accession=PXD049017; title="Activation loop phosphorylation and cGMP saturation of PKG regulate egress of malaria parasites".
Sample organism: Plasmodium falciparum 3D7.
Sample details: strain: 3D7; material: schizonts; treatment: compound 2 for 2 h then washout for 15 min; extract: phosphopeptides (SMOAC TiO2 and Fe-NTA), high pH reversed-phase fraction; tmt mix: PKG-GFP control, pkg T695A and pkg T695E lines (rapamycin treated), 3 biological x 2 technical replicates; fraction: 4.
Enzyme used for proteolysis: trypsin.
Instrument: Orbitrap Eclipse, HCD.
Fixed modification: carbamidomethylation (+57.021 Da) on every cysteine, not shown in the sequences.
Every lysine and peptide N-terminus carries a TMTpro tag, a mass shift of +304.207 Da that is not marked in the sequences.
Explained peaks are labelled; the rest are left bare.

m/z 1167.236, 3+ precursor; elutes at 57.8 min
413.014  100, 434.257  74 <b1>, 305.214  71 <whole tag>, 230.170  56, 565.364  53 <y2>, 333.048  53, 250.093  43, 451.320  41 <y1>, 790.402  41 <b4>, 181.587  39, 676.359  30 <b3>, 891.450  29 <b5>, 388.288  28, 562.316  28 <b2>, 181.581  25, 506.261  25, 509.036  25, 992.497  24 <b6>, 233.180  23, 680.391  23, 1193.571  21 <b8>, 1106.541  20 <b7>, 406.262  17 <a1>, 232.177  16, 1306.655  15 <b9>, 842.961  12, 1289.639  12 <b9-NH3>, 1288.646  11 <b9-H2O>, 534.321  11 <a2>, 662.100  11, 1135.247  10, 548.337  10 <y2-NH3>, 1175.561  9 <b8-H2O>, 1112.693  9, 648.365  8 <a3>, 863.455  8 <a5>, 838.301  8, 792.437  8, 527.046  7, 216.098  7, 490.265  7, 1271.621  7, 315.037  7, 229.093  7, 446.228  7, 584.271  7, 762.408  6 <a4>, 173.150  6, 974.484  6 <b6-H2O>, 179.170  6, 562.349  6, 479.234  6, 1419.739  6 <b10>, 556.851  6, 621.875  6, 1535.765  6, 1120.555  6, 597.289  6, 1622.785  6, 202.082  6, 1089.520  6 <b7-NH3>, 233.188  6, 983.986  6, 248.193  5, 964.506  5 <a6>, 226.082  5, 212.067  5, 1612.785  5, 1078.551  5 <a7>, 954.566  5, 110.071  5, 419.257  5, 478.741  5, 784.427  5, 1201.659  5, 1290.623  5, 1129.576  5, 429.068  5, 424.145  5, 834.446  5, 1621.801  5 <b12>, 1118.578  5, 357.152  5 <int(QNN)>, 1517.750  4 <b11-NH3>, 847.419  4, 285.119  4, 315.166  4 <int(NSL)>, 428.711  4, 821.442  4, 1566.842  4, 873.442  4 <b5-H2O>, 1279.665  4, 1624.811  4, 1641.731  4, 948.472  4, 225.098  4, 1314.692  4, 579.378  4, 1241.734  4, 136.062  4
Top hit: EQNNTTNSLIDSDT(+79.97)NNNEKNNK
P(correct): 0.55
Alternative assignments: EQNNTTNSLIDS(+79.97)DTNNNEKNNK, 0.35
Positional isomers that this scan does not fully resolve.
Measured neutral mass: 3498.686 Da